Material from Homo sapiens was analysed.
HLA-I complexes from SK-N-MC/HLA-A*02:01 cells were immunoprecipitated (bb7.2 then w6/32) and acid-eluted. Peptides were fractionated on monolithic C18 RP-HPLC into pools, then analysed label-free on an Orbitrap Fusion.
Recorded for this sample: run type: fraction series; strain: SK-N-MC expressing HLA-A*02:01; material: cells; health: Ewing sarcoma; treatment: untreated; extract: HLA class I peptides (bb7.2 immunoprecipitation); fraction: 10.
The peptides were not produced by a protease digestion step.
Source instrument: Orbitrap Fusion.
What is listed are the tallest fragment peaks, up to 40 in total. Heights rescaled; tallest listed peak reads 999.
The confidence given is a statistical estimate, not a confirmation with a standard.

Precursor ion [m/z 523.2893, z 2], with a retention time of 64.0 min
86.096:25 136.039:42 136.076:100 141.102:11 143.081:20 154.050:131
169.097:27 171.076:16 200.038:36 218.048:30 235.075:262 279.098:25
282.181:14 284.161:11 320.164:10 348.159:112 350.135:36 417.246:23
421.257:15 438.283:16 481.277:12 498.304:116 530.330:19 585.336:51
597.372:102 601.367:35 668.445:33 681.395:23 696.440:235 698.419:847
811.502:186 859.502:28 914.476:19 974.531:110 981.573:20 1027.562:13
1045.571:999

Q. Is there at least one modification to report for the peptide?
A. Yes, report oxidation on M2.

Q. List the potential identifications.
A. SM[+15.9949]IPALREL 99%

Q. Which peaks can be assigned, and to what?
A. 86.096 [imm. L/I] | 141.102 [internal PA-CO] | 169.097 [internal PA] | 171.076 [b2-CH4SO] | 235.075 [b2] | 282.181 [internal IPA] | 284.161 [b3-CH4SO] | 320.164 [a3] | 348.159 [b3] | 417.246 [y3] | 438.283 [internal PALR] | 530.330 [y4] | 601.367 [y5] | 681.395 [y6-NH3] | 698.419 [y6] | 811.502 [y7] | 914.476 [b8] | 1045.571 [precursor]

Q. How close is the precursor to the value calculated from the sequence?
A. The calculated m/z is 523.2892, so the error is +0.3 ppm.

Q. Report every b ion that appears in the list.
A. b2, b3 and b8.

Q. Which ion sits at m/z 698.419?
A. The peak at m/z 698.419 is the ion y6, which here means the last 6 residues (PALREL), charge 1+.